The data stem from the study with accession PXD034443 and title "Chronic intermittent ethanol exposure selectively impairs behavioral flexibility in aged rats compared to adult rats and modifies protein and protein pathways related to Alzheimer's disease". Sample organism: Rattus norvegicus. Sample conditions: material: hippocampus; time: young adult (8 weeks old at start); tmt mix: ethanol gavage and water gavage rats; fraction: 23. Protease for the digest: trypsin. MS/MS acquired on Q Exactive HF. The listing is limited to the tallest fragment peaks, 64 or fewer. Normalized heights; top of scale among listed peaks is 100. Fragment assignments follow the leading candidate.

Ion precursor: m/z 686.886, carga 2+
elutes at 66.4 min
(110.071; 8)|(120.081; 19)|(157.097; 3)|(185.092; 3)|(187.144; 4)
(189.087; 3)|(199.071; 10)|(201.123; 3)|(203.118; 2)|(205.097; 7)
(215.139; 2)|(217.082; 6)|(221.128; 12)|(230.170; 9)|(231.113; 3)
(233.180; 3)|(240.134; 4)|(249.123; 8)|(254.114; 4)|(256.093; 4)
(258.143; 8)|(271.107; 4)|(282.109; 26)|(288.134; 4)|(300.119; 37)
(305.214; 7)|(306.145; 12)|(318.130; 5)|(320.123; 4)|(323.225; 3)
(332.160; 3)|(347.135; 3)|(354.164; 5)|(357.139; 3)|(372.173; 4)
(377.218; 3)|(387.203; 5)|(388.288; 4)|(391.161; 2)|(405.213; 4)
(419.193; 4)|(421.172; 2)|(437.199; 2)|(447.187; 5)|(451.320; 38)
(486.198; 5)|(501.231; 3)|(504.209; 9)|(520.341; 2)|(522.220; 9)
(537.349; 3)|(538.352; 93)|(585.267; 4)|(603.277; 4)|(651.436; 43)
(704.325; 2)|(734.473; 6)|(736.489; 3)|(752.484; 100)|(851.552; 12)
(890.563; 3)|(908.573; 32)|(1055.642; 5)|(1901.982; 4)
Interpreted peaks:
- y1 +K[TMTpro], 451.320
- y2 +S, 538.352
- y3 +L, 651.436
- y4 +T, 752.484
- y5 +V, 851.552
- y6 +G, 908.573
- y7 +F, 1055.642
- b2 +DT, 217.082
- b3 +T, 318.130
- b5 +FG, 522.220
- y2-H2O, 520.341
- y4-H2O, 734.473
- y6-H2O, 890.563
- b2-H2O, 199.071
- b3-H2O, 300.119
- b4-H2O, 447.187
- b5-H2O, 504.209
- b6-H2O, 603.277
- b7-H2O, 704.325
- a2, 189.087
- int(GV), 157.097
- int(TL-CO), 187.144
- int(VT), 201.123
- int(FG), 205.097
- int(TL), 215.139
- int(TF-CO), 221.128
- int(TF-H2O), 231.113
- int(GVT-H2O), 240.134
- int(TF), 249.123
- int(GVT), 258.143
- int(TFG-H2O), 288.134
- int(TFG), 306.145
- int(TFGV), 405.213
- imm. F, 120.081
- tag ion, 305.214
Call: DTTFGVTLSK[TMTpro] [0.99]
PTMs: a TMTpro tag on K10
Molecular formula: C55[13C]7H102N12[15N]2O20
Calculated mass: 1371.7570 Da
Matched intensity: 80%
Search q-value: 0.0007
Order not fixed by the main ion series: D1-T2